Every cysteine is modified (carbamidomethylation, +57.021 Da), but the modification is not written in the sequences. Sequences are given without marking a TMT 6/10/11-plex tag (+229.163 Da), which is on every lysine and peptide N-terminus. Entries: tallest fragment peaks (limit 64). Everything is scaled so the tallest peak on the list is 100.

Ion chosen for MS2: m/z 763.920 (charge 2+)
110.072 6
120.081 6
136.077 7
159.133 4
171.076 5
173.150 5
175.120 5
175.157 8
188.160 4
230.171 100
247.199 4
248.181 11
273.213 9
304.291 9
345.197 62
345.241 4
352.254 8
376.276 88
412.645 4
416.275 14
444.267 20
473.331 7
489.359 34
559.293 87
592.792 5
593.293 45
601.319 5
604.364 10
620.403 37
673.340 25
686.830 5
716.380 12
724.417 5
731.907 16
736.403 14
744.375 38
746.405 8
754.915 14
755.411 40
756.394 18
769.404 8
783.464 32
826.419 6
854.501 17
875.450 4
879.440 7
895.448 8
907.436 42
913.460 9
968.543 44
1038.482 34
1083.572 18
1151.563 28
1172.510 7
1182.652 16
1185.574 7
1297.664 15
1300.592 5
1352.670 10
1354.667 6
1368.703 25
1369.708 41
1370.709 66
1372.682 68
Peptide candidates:
#1 DVDNAYMIK, probability 0.99
Modifications: only the fixed ones
Monoisotopic mass: 1525.8216 Da
Intensity explained: 61%
Backbone bonds with an ion: 8 of 8
Protein match: Keratin, type II cytoskeletal 2 epidermal (KRT2, P35908)
Protein's organism: Homo sapiens
Neutral mass: 1525.825 Da
Labelled peaks:
110.072 6 ?
120.081 6 ?
136.077 7 immonium Y
159.133 4 ?
171.076 5 ?
173.150 5 ?
175.120 5 ?
175.157 8 ?
188.160 4 ?
230.171 100 cleaved tag
247.199 4 ?
248.181 11 ?
273.213 9 ?
304.291 9 ?
345.197 62 b1
345.241 4 ?
352.254 8 ?
376.276 88 y1
412.645 4 ?
416.275 14 a2
444.267 20 b2
473.331 7 ?
489.359 34 y2
559.293 87 b3
592.792 5 ?
593.293 45 ?
601.319 5 ?
604.364 10 ?
620.403 37 y3
673.340 25 b4
686.830 5 ?
716.380 12 a5
724.417 5 ?
731.907 16 ?
736.403 14 ?
744.375 38 b5
746.405 8 ?
754.915 14 precursor-H2O^2+
755.411 40 precursor-NH3^2+
756.394 18 ?
769.404 8 ?
783.464 32 y4
826.419 6 ?
854.501 17 y5
875.450 4 ?
879.440 7 a6
895.448 8 ?
907.436 42 b6
913.460 9 ?
968.543 44 y6
1038.482 34 b7
1083.572 18 y7
1151.563 28 b8
1172.510 7 ?
1182.652 16 y8
1185.574 7 ?
1297.664 15 ?
1300.592 5 ?
1352.670 10 ?
1354.667 6 ?
1368.703 25 ?
1369.708 41 ?
1370.709 66 ?
1372.682 68 ?

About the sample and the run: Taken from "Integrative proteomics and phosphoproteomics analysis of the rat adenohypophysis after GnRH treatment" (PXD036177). Sample species: Rattus norvegicus. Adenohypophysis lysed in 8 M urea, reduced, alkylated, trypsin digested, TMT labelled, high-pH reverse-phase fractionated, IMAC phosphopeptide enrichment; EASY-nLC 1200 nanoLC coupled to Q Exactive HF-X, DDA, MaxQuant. Recorded for this sample: material: adenohypophysis; multiplexed conditions: negative control and GnRH (gonadorelin) treated. Enzymatic digestion was performed using trypsin. Fragmentation: HCD.